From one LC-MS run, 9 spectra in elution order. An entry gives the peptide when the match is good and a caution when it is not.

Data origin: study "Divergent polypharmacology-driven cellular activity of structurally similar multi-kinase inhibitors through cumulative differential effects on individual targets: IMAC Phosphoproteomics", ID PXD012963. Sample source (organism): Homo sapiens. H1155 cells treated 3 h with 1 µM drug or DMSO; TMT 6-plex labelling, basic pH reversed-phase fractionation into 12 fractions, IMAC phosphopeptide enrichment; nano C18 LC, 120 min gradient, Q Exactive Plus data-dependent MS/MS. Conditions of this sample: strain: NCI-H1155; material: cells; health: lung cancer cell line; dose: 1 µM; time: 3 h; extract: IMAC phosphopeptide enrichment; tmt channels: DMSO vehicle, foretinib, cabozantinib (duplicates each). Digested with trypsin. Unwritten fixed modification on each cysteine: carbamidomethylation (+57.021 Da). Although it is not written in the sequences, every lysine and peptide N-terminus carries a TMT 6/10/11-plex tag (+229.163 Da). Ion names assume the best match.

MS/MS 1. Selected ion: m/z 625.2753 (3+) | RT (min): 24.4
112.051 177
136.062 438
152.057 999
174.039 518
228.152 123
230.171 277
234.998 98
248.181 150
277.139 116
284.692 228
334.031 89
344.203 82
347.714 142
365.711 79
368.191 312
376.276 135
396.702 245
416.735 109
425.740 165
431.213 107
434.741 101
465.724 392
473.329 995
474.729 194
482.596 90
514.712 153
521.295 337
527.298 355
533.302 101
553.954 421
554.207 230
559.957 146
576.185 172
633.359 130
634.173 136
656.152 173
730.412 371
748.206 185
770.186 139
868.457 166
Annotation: {"y2+": 473.329, "y4+": 730.412, "b4-H3PO4++": 368.191, "intact tag": 230.171, "b5-H3PO4++": 396.702, "b3-H3PO4++": 284.692, "y1+": 376.276, "y3+": 633.359, "b2-H3PO4++": 228.152, "b2++": 277.139, "y4++": 365.711}
Proposed peptide: RS(ph)LS(ph)GSS(ph)PCPK
How sure: 80%
Alternatives: RS(ph)LS(ph)GS(ph)SPCPK, probability 20%
Localization is not certain.

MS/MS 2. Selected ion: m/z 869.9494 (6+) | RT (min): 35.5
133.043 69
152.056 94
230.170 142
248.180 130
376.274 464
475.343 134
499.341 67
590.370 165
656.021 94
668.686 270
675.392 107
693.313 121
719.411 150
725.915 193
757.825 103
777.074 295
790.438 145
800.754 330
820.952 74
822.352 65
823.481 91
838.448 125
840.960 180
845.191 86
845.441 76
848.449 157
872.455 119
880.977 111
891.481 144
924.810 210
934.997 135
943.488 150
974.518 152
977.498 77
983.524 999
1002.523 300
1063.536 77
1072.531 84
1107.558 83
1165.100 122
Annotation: {"y14++": 983.524, "y1+": 376.274, "b16+++": 800.754, "b12++": 1002.523, "b15+++": 777.074, "b12+++": 668.686, "b20+++": 924.810, "y9++": 725.915, "y11++": 840.960, "y14-H2O++": 974.518, "y10++": 790.438, "y12++": 891.481, "intact tag": 230.170, "y13++": 934.997, "b17+++": 838.448, "b15++": 1165.100, "b10++": 880.977, "y8++": 675.392, "y14+++": 656.021, "b9++": 823.481, "y15++": 1063.536, "immonium C(cam)": 133.043}
Proposed peptide: SEDSKKPADDQDPIDALSGDLDSCPSTTETSQNTAKDK with an M+2 precursor
How sure: 90%
Alternatives: none found
Explained intensity: 71% | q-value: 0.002

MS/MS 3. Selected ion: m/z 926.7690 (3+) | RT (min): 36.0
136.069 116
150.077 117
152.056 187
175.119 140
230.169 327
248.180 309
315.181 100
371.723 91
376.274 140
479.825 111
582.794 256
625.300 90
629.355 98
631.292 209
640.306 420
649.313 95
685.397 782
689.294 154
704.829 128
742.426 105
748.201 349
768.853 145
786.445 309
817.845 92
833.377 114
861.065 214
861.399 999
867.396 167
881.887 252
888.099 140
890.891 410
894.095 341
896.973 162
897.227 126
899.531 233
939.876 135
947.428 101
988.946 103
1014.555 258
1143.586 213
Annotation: {"y6+": 685.397, "b10-H3PO4++": 640.306, "b14-H3PO4++": 890.891, "intact tag": 230.169, "y7+": 786.445, "y9+": 1014.555, "b9-H3PO4++": 582.794, "y8+": 899.531, "y10+": 1143.586, "b10++": 689.294, "b12-H3PO4++": 768.853, "y1+": 175.119, "b14++": 939.876, "b11-H3PO4++": 704.829, "b13-H3PO4++": 833.377, "b15-H3PO4++": 947.428, "b4-H3PO4++": 315.181, "b4-H3PO4+": 629.355, "b12++": 817.845, "b5-H3PO4++": 371.723}
Proposed peptide: RSSS(ph)LGSYDDEQEDLTPAQLTR with an M+1 precursor
How sure: 90%
Alternatives: none found
Explained intensity: 51%

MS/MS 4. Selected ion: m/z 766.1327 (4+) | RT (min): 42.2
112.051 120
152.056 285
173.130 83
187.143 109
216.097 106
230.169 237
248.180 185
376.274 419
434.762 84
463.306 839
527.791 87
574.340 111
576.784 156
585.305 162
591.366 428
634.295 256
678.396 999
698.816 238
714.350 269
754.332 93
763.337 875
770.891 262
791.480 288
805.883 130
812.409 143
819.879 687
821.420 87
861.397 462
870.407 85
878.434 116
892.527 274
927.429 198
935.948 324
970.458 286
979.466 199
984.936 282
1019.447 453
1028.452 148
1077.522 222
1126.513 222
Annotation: {"y4+": 678.396, "b11++": 763.337, "y2+": 463.306, "b12++": 819.879, "b13-H2O++": 861.397, "b16-H2O++": 1019.447, "y3+": 591.366, "y1+": 376.274, "b15-H3PO4++": 935.948, "y5+": 791.480, "b15++": 984.936, "y6+": 892.527, "b11-H3PO4++": 714.350, "b12-H3PO4++": 770.891, "b9++": 634.295, "b10++": 698.816, "intact tag": 230.169, "b18-H2O++": 1126.513, "b16-H3PO4++": 979.466, "b14++": 927.429, "b9-H3PO4++": 585.305, "b8++": 576.784, "b16++": 1028.452, "b14-H3PO4++": 878.434, "y3-NH3+": 574.340, "internal TN": 216.097, "b11-H2O++": 754.332, "b8-H3PO4++": 527.791, "b13-H3PO4++": 821.420, "b13++": 870.407, "b6-H3PO4++": 434.762}
Proposed peptide: VLSRNS(ph)ADDEELTNDSLTLSQSK with an M+1 precursor
How sure: 50%
Alternatives: VLS(ph)RNSADDEELTNDSLTLSQSK with an M+1 precursor, probability 45%
Localization is not certain.

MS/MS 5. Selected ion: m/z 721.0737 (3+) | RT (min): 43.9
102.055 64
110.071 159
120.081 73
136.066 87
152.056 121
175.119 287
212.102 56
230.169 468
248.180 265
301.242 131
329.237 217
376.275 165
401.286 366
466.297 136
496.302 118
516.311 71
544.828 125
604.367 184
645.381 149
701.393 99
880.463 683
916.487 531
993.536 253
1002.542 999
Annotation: {"b11++": 880.463, "y13++": 916.487, "intact tag": 230.169, "y3+": 401.286, "y1+": 175.119, "b1+": 329.237, "immonium H": 110.071, "y9++": 645.381, "b2+": 466.297, "a1+": 301.242, "y10-NH3++": 701.393, "immonium F": 120.081, "y4+": 516.311, "immonium E": 102.055}
Proposed peptide: VHFEESSKLEDLLR with an M+1 precursor
How sure: 90%
Alternatives: none found
Explained intensity: 59% | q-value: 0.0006

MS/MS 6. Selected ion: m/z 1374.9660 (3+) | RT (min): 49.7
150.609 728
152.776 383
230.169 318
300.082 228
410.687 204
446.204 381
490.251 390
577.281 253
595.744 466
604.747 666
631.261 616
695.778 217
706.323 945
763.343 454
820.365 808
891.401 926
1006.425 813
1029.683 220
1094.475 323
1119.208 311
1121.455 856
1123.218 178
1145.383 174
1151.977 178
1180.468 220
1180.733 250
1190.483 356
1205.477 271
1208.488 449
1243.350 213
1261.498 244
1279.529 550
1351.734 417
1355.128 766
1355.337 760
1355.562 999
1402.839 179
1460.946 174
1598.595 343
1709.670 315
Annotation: {"b4+": 706.323, "b7+": 891.401, "b6+": 820.365, "b5+": 763.343, "b2+": 490.251, "intact tag": 230.169, "b3+": 577.281}
Proposed peptide: MESEGGAEDSAEEGDPLDDDVNEDQGDDQLELIK
How sure: 60%
Alternatives: none found

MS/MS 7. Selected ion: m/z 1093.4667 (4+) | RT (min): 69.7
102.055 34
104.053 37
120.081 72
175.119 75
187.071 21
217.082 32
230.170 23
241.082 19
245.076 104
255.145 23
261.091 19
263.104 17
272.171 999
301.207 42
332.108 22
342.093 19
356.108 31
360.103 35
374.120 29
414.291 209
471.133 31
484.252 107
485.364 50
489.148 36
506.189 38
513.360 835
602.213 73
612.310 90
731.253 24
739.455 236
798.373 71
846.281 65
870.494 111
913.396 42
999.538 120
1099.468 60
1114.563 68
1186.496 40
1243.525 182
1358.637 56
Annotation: {"y2+": 272.171, "b3+": 513.360, "b5+": 739.455, "b2+": 414.291, "y13+": 1243.525, "b7+": 999.538, "b6+": 870.494, "y4+": 484.252, "internal ED": 245.076, "y6+": 612.310, "y1+": 175.119, "internal PEMED": 602.213, "immonium F": 120.081, "y8+": 798.373, "b8+": 1114.563, "y11+": 1099.468, "b10+": 1358.637, "a3+": 485.364, "b1+": 301.207, "y9+": 913.396, "y12+": 1186.496, "internal NEFD": 506.189, "immonium M": 104.053, "internal EDED": 489.148, "internal DED": 360.103, "immonium E": 102.055, "internal SE": 217.082, "internal EDE-H2O": 356.108, "internal EDE": 374.120, "internal PEMEDE": 731.253, "intact tag": 230.170, "y2-NH3+": 255.145, "internal DSE": 332.108, "internal DA": 187.071, "internal EM": 261.091, "internal DED-H2O": 342.093, "internal FD": 263.104}
Proposed peptide: ALVPEMEDEDEEDDSEDAINEFDFLGSGEDGEGAPDPR with an M+1 precursor
How sure: 75%
Alternatives: ALVPEMEDEDEEDDSEDAIN(deam)EFDFLGSGEDGEGAPDPR, probability 10%
The 1 Da shift has two readings: isotope or deamidation.

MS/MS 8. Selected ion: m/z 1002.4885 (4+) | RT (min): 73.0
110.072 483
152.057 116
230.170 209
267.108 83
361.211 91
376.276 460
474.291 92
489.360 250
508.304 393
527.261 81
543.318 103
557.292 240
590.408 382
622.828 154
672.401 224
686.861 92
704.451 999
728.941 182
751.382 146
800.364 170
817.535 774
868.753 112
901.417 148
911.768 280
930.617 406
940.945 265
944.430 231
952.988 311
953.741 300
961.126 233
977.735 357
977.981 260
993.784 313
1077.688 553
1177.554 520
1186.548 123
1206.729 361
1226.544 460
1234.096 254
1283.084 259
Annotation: {"y4+": 704.451, "y5+": 817.535, "y7+": 1077.688, "immonium H": 110.072, "y1+": 376.276, "b17-H3PO4++": 1226.544, "y6+": 930.617, "b5-H3PO4++": 508.304, "y3+": 590.408, "y8+": 1206.729, "p-H3PO4++++": 977.735, "p-H3PO4++++ isotope": 977.981, "b18-H3PO4++": 1283.084, "y2+": 489.360, "b5++": 557.292, "y9++": 672.401, "intact tag": 230.170, "y10++": 728.941, "b9-H3PO4++": 800.364, "b3-H3PO4+": 543.318, "b2+": 474.291, "b1+": 361.211, "internal HE": 267.108, "internal LHEF": 527.261}
Proposed peptide: MLS(ph)KDCS(ph)QEYTDSTGIDLHEFLINTLK with an M+1 precursor
How sure: 75%
Alternatives: MLS(ph)KDCSQEYTDS(ph)TGIDLHEFLINTLK with an M+1 precursor, probability 10%; MLS(ph)KDCSQEY(ph)TDSTGIDLHEFLINTLK with an M+1 precursor, probability 5%; MLS(ph)KDCSQEYT(ph)DSTGIDLHEFLINTLK with an M+1 precursor, probability 5%
Localization is not certain.

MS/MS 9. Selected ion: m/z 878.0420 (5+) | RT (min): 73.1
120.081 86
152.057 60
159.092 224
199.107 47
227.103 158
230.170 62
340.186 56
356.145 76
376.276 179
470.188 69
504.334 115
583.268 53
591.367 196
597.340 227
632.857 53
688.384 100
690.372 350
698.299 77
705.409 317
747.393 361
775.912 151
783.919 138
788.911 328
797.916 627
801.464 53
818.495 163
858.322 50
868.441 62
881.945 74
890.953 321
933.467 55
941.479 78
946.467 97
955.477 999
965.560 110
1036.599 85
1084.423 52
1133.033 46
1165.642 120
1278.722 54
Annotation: {"b12++": 955.477, "b10++": 797.916, "b9++": 747.393, "b8++": 690.372, "b10-H2O++": 788.911, "b11++": 890.953, "y4+": 705.409, "b6++": 597.340, "immonium W": 159.092, "y3+": 591.367, "y1+": 376.276, "y5+": 818.495, "internal EP": 227.103, "y8+": 1165.642, "y2+": 504.334, "y6+": 965.560, "y4-NH3+": 688.384, "b12-H2O++": 946.467, "immonium F": 120.081, "y7+": 1036.599, "internal PEENLD": 698.299, "internal EPE": 356.145, "b11-H2O++": 881.945, "internal PEEN": 470.188, "intact tag": 230.170, "internal PEL": 340.186, "y9+": 1278.722, "y5-NH3+": 801.464, "b7++": 632.857, "internal PEENL": 583.268, "internal EP-CO": 199.107}
Proposed peptide: WKGFTDADNTWEPEENLDCPELIEAFLNSQK with an M+2 precursor
How sure: 90%
Alternatives: WKGFTDADNTWEPEEN(deam)LDCPELIEAFLNSQK with an M+1 precursor, probability 10%
The 1 Da shift has two readings: isotope or deamidation.
Explained intensity: 89% | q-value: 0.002